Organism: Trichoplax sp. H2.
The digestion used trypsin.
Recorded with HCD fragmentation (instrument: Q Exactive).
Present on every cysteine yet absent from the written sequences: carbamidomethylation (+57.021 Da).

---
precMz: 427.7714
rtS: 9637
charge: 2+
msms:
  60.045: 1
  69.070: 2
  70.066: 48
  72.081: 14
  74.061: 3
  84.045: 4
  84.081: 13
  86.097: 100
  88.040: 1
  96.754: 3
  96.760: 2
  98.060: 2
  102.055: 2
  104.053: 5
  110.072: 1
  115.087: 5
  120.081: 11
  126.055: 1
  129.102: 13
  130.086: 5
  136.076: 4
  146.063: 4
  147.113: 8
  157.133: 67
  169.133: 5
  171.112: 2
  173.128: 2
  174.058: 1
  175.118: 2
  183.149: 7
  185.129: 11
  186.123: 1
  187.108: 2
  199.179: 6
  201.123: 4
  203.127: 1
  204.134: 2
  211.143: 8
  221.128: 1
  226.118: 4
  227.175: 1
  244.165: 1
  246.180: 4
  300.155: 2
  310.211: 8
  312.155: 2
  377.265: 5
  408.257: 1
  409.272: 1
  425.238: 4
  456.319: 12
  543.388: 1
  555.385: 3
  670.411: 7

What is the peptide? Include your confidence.
AIDVPLVK - confident

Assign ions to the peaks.
- immonium P, 70.066
- immonium V, 72.081
- immonium K-NH3, 84.081
- immonium L/I, 86.097
- immonium D, 88.040
- y1-H2O, 129.102
- y1-NH3, 130.086
- y1, 147.113
- a2, 157.133
- internal PL-CO, 183.149
- b2, 185.129
- internal PL, 211.143
- y2, 246.180
- b3, 300.155
- internal VPL, 310.211
- internal DVP, 312.155
- internal IDVP, 425.238
- y4, 456.319
- y5, 555.385
- y6, 670.411

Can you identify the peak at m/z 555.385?
The ion observed at m/z 555.385 is y5. It represents the last 5 residues (VPLVK), charge 1+.

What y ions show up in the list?
y1, y2, y4, y5 and y6.

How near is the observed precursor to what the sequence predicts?
The m/z calculates to 427.7709, so the error is +1.1 ppm.